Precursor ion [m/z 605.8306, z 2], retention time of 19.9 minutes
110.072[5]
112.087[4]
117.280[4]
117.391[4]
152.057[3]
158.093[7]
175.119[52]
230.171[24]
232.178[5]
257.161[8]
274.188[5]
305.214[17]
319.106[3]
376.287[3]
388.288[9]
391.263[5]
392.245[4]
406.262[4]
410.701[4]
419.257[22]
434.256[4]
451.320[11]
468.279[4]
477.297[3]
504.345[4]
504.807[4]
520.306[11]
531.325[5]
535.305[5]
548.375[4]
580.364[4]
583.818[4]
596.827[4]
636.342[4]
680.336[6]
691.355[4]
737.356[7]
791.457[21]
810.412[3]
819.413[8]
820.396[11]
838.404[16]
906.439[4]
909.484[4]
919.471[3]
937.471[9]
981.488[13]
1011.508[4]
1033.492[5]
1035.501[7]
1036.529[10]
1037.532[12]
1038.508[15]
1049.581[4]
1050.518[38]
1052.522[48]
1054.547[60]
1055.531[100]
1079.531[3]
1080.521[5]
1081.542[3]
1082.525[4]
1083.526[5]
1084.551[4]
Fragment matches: y(1) +R at 175.12, y(2) +V at 274.19, y(5) +GTV at 531.33, y(6) +C[+57.0215] at 691.36, y(8) +GA at 819.41, b(1) +[+304.2071]-S at 392.25, b(3) +GA at 520.31, b(4) +C[+57.0215] at 680.34, b(5) +G at 737.36, b(6) +T at 838.40, b(7) +V at 937.47, y(1)-NH3 at 158.09, y(2)-NH3 at 257.16, b(6)-H2O at 820.40, b(7)-H2O at 919.47, a(6) at 810.41, a(7) at 909.48, parent-H2O++ at 596.83, int. C[+57.0215]GT at 319.11, imm R-NH3 at 112.09, cleaved tag at 305.21
Putative IDs:
  [+304.2071]-SGAC[+57.0215]GTVVR (very high, 99%)
PTMs: a TMTpro tag on the N-terminus and carbamidomethylation on C4; Precursor error: +0.5 ppm; Explained intensity: 27%; Precursor neutral mass: 1209.647 Da; Order not shown by the fragments: G2-A3

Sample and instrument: The sample under study is from Arabidopsis thaliana. The sample: material: seedlings; medium: MS solid medium. Proteins were subjected to digestion with trypsin. Acquisition details: instrument Q Exactive HF, fragmentation HCD.